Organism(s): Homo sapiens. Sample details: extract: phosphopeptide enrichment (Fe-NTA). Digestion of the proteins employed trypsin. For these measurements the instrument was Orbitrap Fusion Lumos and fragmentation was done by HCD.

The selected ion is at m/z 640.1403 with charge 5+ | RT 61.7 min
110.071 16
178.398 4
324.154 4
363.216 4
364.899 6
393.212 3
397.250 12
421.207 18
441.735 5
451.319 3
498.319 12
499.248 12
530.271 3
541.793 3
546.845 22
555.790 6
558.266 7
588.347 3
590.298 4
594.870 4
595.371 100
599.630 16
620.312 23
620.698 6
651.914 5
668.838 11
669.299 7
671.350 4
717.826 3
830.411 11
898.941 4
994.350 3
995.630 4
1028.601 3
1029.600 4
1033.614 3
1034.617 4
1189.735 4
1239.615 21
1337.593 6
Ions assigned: immonium H 110.07; internal EPP 324.15; y7+++ 364.90; y8+++ 397.25; internal EPPP 421.21; b5-H3PO4++ 441.74; y1+ 451.32; y6++ 498.32; b6-H3PO4++ 499.25; y7++ 546.85; b7-H3PO4++ 555.79; internal PPPEH 558.27; y13+++ 588.35; y8++ 595.37; b8-H3PO4++ 620.31; y14+++ 620.70; y9++ 651.91; b9-H3PO4++ 668.84; b8++ 669.30; internal PPPEHI 671.35; b9++ 717.83; b12-H3PO4++ 830.41; b13-H3PO4++ 898.94; y6+ 995.63; y8+ 1189.74; b8-H3PO4+ 1239.62; b8+ 1337.59
First choice: [TMTpro]-ELS[Phospho]HEDLEPPPEHIPPPPRPPK[TMTpro]
Match probability: 99%
Mods: a TMTpro tag on the N-terminus, phosphorylation on S3 and a TMTpro tag on K22
Monoisotopic mass: 3195.6615 Da
Error: +1.1 ppm
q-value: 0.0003
Protein's organism: Homo sapiens
Order taken from the database: E1-E8, P10-H13, P17-P21